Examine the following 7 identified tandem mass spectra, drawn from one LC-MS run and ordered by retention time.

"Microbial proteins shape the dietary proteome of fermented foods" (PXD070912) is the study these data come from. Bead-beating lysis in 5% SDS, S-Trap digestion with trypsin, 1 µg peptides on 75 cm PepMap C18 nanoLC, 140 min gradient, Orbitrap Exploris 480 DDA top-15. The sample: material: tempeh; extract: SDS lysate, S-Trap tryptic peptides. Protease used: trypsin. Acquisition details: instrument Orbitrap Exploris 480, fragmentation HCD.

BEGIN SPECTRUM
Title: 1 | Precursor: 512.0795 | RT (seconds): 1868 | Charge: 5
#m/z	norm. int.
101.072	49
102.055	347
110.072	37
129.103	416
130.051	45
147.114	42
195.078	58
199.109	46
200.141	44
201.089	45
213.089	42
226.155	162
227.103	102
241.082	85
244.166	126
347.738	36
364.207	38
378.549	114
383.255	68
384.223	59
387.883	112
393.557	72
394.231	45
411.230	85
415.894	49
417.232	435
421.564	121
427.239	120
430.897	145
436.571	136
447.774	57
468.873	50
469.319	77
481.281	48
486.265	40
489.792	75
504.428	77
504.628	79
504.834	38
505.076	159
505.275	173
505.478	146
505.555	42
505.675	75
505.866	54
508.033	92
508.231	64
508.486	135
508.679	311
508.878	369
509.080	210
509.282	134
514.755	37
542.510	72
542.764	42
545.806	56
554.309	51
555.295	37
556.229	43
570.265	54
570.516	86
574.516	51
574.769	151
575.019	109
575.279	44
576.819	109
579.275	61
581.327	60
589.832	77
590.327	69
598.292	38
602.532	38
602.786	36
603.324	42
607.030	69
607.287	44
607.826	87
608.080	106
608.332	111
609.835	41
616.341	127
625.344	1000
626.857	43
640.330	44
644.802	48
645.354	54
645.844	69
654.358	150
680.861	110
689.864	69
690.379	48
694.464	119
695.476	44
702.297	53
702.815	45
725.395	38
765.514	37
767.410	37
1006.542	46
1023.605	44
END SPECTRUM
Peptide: KAAKPEPKQEAEPEEEAPKPKPK (secure)
Peak identities: 625.34 [y11++] | 417.23 [y11+++] | 129.10 [y1-H2O] | 508.88 [precursor-NH3^5 iso1] | 102.06 [Imm-E] | 508.68 [precursor-NH3^5] | 509.08 [precursor-NH3^5 iso2] | 226.16 [y2-H2O] | 654.36 [b12++] | 436.57 [b12+++] | 508.49 [precursor-H2O^5] | 509.28 [precursor-NH3^5 iso3] | 616.34 [y11-H2O++] | 244.17 [y2] | 694.46 [y6] | 608.33 [b6-NH3] | 680.86 [y12-H2O++] | 576.82 [y10++] | 227.10 [int(PE)] | 469.32 [y4] | 589.83 [b11++] | 489.79 [b9++] | 393.56 [b11+++] | 645.84 [b12-NH3++] | 689.86 [y12++] | 383.26 [y7++] | 581.33 [b11-NH3++] | 447.77 [y8++] | 545.81 [b10-NH3++] | 645.35 [b12-H2O++] | 554.31 [b10++] | 101.07 [Imm-Q] | 481.28 [b9-NH3++] | 1006.54 [y9-NH3] | 199.11 [int(PE-CO)] | 201.09 [int(EA)] | 200.14 [b2] | 556.23 [int(PEEEA)] | 147.11 [y1] | 725.40 [y13++] | 767.41 [b14++] | 347.74 [y6++]

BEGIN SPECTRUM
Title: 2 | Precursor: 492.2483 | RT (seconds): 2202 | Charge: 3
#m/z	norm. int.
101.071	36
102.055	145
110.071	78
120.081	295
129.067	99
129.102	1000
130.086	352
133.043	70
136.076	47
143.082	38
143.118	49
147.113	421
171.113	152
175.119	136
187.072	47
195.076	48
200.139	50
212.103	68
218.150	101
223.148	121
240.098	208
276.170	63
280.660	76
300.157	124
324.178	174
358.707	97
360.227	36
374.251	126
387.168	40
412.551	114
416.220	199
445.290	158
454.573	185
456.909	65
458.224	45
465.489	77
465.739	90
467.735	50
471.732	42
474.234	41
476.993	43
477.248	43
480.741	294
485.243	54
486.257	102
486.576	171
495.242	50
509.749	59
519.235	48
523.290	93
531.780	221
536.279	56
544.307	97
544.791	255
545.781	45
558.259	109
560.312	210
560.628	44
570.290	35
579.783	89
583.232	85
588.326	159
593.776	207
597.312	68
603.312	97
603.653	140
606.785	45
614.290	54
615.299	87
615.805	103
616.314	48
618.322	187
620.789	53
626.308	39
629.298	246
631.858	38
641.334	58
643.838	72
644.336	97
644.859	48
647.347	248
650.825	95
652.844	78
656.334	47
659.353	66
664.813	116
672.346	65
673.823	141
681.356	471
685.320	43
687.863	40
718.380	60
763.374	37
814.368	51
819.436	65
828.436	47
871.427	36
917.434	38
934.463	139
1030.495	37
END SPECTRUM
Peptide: [Gln->pyro-Glu]-QQFKEDRAEAAAK (secure)
Peak identities: 129.10 [y1-H2O] | 147.11 [y1] | 130.09 [y1-NH3] | 120.08 [Imm-F] | 480.74 [y9++] | 544.79 [y10++] | 629.30 [b11++] | 560.31 [y6] | 240.10 [b2] | 593.78 [b10++] | 416.22 [y8++] | 618.32 [y11++] | 486.58 [precursor-NH3+++] | 102.06 [Imm-E] | 664.81 [b12++] | 412.55 [y11+++] | 558.26 [b9++] | 218.15 [y2] | 358.71 [y7++] | 280.66 [y6++] | 212.10 [a2] | 536.28 [y10-NH3++] | 620.79 [b11-NH3++] | 200.14 [y2-H2O] | 458.22 [b7++] | 471.73 [y9-H2O++] | 387.17 [b3] | 101.07 [Imm-Q] | 360.23 [y4]
Likely also present: LGELKDTASDAAKR/3 at m/z 492.27, with 171.11 [b2] | 175.12 [y1] | 300.16 [b3] | 374.25 [y3] | 445.29 [y4] | 647.35 [y6] | 819.44 [y8] | 934.46 [y9]

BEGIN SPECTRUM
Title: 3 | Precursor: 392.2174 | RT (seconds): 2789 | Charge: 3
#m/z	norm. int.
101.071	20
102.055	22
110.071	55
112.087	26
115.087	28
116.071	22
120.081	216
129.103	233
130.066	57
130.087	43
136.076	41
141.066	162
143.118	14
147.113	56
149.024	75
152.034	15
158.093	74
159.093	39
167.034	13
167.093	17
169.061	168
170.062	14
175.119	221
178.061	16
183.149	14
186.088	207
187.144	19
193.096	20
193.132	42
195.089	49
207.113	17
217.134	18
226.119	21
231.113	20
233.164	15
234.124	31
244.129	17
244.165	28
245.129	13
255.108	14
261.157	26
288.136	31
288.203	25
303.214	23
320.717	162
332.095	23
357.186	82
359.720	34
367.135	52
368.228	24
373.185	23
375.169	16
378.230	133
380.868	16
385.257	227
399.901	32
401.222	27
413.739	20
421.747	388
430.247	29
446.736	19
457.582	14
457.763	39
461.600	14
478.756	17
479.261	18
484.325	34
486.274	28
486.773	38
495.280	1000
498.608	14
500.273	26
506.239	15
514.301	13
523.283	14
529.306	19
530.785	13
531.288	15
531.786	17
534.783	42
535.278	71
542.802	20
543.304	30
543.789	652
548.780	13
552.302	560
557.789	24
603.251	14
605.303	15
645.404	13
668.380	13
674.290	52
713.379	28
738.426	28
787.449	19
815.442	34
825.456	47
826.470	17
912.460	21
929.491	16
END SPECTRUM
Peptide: ANFSDRVPIR (secure)
Peak identities: 495.28 [y8++] | 543.79 [y9-NH3++] | 552.30 [y9++] | 421.75 [y7++] | 385.26 [y3] | 175.12 [y1] | 120.08 [Imm-F] | 186.09 [b2] | 169.06 [b2-NH3] | 320.72 [y5++] | 378.23 [y6++] | 158.09 [a2] | 674.29 [b6-NH3] | 825.46 [y7-NH3] | 193.13 [y3++] | 486.77 [y8-NH3++] | 484.33 [y4] | 486.27 [y8-H2O++] | 738.43 [y6-NH3] | 112.09 [Imm-R-NH3] | 288.20 [y2] | 368.23 [y3-NH3] | 506.24 [int(FSDR)]

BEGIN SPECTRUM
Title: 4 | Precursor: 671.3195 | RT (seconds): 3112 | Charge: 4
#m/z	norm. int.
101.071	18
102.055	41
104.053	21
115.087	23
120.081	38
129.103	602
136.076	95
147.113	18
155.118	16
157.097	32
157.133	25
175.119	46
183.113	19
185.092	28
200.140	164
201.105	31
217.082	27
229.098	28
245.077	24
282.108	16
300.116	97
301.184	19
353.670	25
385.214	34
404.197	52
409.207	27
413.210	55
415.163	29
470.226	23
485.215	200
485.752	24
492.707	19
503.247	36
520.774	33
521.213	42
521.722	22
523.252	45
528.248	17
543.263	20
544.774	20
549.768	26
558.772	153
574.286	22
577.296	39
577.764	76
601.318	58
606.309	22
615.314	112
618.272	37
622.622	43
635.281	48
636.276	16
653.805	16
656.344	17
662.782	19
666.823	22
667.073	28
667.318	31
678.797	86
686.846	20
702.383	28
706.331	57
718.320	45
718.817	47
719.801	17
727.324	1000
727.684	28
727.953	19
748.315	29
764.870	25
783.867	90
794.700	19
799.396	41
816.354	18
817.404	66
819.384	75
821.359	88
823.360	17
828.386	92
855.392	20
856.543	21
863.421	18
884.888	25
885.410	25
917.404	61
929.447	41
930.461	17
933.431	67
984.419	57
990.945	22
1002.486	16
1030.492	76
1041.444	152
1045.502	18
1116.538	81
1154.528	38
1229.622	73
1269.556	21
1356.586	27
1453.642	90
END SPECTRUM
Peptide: AKTSDAKDPMAIPSDLGYDENC[Carbamidomethyl]KR (secure)
Peak identities: 727.32 [y12++] | 485.22 [y12+++] | 200.14 [b2] | 558.77 [b11++] | 1041.44 [y8] | 615.31 [b12++] | 136.08 [Imm-Y] | 828.39 [y22+++] | 1453.64 [y12] | 783.87 [y13++] | 821.36 [y6] | 678.80 [y11++] | 1116.54 [b11] | 577.76 [y9++] | 819.38 [y14++] | 1229.62 [b12] | 933.43 [y16++] | 817.40 [b8] | 706.33 [y5] | 984.42 [y7] | 635.28 [y10++] | 718.82 [y12-NH3++] | 175.12 [y1] | 523.25 [b10++] | 718.32 [y12-H2O++] | 622.62 [y16+++] | 102.06 [Imm-E] | 799.40 [b8-H2O] | 1154.53 [y9] | 503.25 [b5] | 157.10 [int(PS-CO)] | 667.32 [precursor-H2O++++ iso2] | 415.16 [int(DPMA)] | 185.09 [int(PS)] | 702.38 [b7] | 667.07 [precursor-H2O++++ iso1] | 1356.59 [y11] | 409.21 [b8++] | 217.08 [int(DE-CO)] | 549.77 [b11-H2O++] | 764.87 [b15++] | 353.67 [y5++] | 245.08 [int(DE)] | 470.23 [int(PSDLG)] | 606.31 [b12-H2O++] | 666.82 [precursor-H2O++++] | 990.95 [y17++] | 574.29 [b6] | 104.05 [Imm-M] | 1269.56 [y10] | 183.11 [b2-NH3] | 301.18 [b3] | 794.70 [y21+++] | 1045.50 [b10]

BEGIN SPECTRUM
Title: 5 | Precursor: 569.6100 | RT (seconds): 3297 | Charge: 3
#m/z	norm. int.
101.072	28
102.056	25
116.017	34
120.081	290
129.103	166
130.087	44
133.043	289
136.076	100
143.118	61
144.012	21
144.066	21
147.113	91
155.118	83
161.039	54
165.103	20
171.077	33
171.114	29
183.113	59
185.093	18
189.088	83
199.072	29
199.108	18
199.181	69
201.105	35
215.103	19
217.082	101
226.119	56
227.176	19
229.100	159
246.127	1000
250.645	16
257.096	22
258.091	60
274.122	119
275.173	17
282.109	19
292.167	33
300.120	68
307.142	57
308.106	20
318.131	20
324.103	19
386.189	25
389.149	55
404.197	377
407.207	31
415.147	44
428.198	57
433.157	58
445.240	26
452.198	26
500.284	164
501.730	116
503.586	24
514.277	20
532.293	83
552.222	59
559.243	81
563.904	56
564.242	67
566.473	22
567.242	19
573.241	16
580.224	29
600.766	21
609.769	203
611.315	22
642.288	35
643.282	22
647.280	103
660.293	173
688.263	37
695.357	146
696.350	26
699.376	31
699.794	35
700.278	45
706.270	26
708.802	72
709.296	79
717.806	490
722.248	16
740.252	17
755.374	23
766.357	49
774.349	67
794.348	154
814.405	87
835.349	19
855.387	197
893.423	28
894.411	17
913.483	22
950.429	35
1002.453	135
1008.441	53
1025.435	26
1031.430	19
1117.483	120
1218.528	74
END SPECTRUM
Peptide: [Gln->pyro-Glu]-QRESYFVDAQPQQK (secure)
Peak identities: 120.08 [Imm-F] | 129.10 [y1-H2O] | 500.28 [y4] | 794.35 [b6] | 647.28 [b5] | 136.08 [Imm-Y] | 147.11 [y1] | 814.41 [y7] | 1008.44 [b8] | 766.36 [a6] | 130.09 [y1-NH3] | 699.38 [y6] | 101.07 [Imm-Q] | 893.42 [b7] | 102.06 [Imm-E] | 913.48 [y8] | 611.32 [y5-NH3] | 275.17 [y2] | 250.65 [y4++]
Likely also present: C[Carbamidomethyl]LDTTDFC[Carbamidomethyl]YKPC[Carbamidomethyl]K/3 at m/z 569.91, with 274.12 [b2] | 307.14 [y2] | 389.15 [b3] | 404.20 [y3] | 532.29 [y4] | 695.36 [y5] | 706.27 [b6] | 855.39 [y6] | 1002.45 [y7] | 1117.48 [y8] | 1218.53 [y9]

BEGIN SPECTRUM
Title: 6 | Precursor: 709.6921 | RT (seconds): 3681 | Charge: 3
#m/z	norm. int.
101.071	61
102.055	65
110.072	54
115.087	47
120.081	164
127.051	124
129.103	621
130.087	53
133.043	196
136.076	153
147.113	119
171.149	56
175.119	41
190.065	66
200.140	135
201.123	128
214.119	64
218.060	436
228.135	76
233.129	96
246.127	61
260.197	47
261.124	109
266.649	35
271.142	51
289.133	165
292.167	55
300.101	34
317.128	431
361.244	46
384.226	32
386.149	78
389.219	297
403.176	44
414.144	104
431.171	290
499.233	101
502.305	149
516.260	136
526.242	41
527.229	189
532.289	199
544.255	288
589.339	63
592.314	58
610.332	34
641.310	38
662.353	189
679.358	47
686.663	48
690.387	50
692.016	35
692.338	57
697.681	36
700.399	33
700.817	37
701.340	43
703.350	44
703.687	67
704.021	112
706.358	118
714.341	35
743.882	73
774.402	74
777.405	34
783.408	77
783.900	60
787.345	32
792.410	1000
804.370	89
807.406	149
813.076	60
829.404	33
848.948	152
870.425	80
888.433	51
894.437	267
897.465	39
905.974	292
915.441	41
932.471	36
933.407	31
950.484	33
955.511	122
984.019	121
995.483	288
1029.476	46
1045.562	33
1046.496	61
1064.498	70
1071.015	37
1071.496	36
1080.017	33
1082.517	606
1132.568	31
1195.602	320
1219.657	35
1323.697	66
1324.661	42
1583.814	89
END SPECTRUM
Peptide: C[Carbamidomethyl]GVNIPYKISTSTNC[Carbamidomethyl]ATIK (secure)
Peak identities: 792.41 [y14++] | 129.10 [y1-H2O] | 1082.52 [y10] | 218.06 [b2] | 317.13 [b3] | 1195.60 [y11] | 389.22 [int(PYK)] | 905.97 [y16++] | 431.17 [b4] | 544.26 [b5] | 995.48 [y9] | 894.44 [y8] | 133.04 [a1] | 662.35 [y12++] | 527.23 [b5-NH3] | 289.13 [a3] | 136.08 [Imm-Y] | 848.95 [y15++] | 807.41 [y7] | 502.31 [int(IPYK)] | 516.26 [a5] | 200.14 [int(NI-CO)] | 201.12 [int(IS)] | 955.51 [y17++] | 984.02 [y18++] | 147.11 [y1] | 706.36 [y6] | 704.02 [precursor-NH3+++] | 261.12 [int(PY)] | 414.14 [b4-NH3] | 233.13 [int(PY-CO)] | 804.37 [b7] | 1583.81 [y14] | 783.41 [y14-H2O++] | 228.14 [int(NI)] | 743.88 [y13++] | 1064.50 [y10-H2O] | 703.69 [precursor-H2O+++] | 190.07 [a2] | 1323.70 [y12] | 214.12 [int(VN)] | 589.34 [int(PYKIS)] | 783.90 [y14-NH3++] | 592.31 [y5] | 292.17 [int(YK)] | 130.09 [y1-NH3] | 271.14 [int(GVN)] | 690.39 [int(PYKIST)] | 260.20 [y2] | 361.24 [y3] | 403.18 [a4] | 915.44 [b8-NH3] | 526.24 [b5-H2O] | 897.47 [y16-NH3++] | 641.31 [b6] | 932.47 [b8] | 1045.56 [b9] | 384.23 [int(GVNI)] | 787.35 [b7-NH3]

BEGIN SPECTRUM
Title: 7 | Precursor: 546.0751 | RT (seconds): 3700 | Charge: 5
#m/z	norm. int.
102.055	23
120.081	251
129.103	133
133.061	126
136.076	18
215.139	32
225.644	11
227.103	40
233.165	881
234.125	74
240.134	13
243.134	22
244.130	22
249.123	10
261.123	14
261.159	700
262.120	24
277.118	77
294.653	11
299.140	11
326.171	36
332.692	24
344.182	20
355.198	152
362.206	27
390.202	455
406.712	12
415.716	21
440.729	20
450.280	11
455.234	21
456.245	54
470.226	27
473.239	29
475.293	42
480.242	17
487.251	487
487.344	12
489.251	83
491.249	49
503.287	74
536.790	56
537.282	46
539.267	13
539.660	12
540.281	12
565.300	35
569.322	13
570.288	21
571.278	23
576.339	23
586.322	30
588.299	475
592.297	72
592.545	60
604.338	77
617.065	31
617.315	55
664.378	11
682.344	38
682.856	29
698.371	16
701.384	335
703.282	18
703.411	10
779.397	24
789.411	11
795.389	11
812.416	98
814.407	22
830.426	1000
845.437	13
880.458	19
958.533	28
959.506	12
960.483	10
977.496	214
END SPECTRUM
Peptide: NFVSEKVNDMAKPEASVTDVDFKR (probable)
Peak identities: 390.20 [y6++] | 120.08 [Imm-F] | 234.13 [a2] | 682.34 [b12++] | 565.30 [y4] | 779.40 [y6] | 262.12 [b2] | 332.69 [y5++] | 102.06 [Imm-E] | 455.23 [b12+++] | 344.18 [b6-H2O++] | 440.73 [y7++] | 880.46 [y7] | 795.39 [b14++] | 664.38 [y5] | 450.28 [y3] | 225.64 [y3++]